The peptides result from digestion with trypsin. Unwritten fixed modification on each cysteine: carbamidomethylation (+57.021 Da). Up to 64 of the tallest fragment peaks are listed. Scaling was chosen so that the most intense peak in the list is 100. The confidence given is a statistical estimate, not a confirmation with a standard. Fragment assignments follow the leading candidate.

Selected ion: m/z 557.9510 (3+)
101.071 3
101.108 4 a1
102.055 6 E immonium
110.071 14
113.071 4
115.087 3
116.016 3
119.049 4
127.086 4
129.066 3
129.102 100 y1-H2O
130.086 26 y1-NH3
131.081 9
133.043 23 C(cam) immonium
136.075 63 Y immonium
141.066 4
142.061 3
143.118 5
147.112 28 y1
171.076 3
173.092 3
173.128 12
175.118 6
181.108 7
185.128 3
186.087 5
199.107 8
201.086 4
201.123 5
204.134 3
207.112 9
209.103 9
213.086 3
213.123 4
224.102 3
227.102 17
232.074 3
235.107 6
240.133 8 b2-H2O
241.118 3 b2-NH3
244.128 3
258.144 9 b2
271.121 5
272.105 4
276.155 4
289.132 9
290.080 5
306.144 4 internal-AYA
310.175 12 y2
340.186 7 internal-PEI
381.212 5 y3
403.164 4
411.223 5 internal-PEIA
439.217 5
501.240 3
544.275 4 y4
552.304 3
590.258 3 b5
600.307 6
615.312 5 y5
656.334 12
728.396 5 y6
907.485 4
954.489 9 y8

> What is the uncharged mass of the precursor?
1670.831 Da [(m/z − 1.00728) × 3].

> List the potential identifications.
1. KETACKPEIAYAYK 99%